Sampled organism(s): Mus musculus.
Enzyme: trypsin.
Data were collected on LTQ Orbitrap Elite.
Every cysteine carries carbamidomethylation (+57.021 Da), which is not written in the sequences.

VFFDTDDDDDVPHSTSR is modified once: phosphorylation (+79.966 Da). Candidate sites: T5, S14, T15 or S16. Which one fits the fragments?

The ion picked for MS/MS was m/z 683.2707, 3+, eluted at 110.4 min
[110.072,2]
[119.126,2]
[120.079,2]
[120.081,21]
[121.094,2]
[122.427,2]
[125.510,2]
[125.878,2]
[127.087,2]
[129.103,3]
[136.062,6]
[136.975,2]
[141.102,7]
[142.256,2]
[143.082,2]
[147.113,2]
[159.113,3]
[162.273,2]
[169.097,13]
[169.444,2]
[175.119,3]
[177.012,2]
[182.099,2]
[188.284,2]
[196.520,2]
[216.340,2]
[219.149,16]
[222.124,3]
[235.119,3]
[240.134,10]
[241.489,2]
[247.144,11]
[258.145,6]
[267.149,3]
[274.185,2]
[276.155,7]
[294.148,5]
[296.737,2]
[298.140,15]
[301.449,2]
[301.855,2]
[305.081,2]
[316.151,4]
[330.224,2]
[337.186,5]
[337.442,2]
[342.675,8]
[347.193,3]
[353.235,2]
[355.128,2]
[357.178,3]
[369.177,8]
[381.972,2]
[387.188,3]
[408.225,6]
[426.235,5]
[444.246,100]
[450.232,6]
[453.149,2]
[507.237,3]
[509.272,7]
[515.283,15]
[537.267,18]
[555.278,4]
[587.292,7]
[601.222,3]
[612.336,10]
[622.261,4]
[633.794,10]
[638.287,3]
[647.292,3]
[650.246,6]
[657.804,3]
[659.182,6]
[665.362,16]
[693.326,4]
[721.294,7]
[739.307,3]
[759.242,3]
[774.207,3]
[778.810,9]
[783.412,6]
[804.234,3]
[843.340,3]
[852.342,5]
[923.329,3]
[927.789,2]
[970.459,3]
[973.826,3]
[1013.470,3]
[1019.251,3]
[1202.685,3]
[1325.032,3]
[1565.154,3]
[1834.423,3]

The signal assigned to y6^2 at 342.675, y4 at 450.232 and y5 at 587.292 is compatible with T5 and not with S14. y6^2 at 342.675, y4 at 450.232 and y5 at 587.292 can be matched with the modification on T5, but not with it on T15. Localization to T5 is in line with y6^2 at 342.675, y4 at 450.232 and y5 at 587.292; localization to S16 is not. Answer: T5 (VFFDT(+79.97)DDDDDVPHSTSR).

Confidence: 99%
Interpreted peaks:
  120.081 imm(F)
  219.149 a2
  247.144 b2
  778.810 y14-H3PO4^2
  342.675 y6^2
  721.294 y13-H3PO4^2
  587.292 y5
  450.232 y4
  650.246 y16^3
  783.412 y7
  852.342 y15-H3PO4^2
  294.148 y5^2
  622.261 y11^2
  1013.470 y9
  507.237 y9^2
  175.119 y1
  601.222 y15^3
  110.072 imm(H)